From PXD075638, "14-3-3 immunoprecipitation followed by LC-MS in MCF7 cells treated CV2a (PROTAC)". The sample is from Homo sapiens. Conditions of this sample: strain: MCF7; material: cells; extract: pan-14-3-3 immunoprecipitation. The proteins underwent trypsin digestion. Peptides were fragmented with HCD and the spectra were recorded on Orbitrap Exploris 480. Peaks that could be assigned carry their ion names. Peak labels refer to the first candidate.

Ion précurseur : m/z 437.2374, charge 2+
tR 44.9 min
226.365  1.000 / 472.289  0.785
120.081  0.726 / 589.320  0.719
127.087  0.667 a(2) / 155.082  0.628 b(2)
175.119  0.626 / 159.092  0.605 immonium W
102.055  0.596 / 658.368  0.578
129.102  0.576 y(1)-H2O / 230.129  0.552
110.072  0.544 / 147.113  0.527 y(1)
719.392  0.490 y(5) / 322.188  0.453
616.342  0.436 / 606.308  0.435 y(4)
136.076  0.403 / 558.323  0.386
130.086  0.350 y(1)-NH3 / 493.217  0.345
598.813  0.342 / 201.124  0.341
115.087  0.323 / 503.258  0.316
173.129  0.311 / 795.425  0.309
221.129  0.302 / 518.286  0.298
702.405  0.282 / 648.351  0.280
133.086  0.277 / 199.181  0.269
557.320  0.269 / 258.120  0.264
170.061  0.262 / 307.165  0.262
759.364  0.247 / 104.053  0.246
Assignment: GPLIC[+57.0215]WK (almost certain)
PTMs: carbamidomethylation on C5
Formula: C41H64N10O9S
Monoisotopic mass: 872.4578 Da
Mass error: +2.7 ppm
Backbone bonds with an ion: 3 of 6
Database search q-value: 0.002
Measured neutral mass: 872.460 Da
Stretches of unproven order: G1-P2, I4-W6